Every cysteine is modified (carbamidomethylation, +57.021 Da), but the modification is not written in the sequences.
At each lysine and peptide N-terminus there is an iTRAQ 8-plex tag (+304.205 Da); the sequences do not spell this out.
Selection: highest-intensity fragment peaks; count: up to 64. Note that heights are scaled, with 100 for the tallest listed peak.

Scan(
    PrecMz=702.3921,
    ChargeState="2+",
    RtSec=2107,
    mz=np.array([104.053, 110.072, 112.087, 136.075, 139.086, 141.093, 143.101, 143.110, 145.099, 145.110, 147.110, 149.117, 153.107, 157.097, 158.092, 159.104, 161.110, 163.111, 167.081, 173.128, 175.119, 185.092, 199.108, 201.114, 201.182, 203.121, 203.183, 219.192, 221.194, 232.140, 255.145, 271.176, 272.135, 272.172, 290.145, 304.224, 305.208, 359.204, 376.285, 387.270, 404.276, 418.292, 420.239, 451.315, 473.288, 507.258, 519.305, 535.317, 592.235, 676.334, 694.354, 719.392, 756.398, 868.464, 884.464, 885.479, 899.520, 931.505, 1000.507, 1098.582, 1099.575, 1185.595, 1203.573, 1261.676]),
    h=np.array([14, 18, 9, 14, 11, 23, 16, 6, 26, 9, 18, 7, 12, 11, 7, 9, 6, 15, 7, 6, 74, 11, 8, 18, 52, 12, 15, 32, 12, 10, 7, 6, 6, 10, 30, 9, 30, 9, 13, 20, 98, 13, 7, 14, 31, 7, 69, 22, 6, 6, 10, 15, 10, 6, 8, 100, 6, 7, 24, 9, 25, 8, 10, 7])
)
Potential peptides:
1. VDPVTDLANR (confidence 0.55)
Observed mass: 1402.770 Da
Peak assignments:
imm R-NH3 112.087
y1-NH3 158.092
y1 175.119
y2-NH3 272.135
a1 376.285
b1 404.276
y4 473.288
b2 519.305
y8 885.479
b6 931.505
y9 1000.507

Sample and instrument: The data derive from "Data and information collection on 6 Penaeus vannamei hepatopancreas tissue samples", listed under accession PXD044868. The sample under study is from Penaeus vannamei. Sample details: material: hepatopancreas; treatment: white spot syndrome virus infection; time: 12 h post infection. Digested with trypsin. Instrument = Q Exactive HF.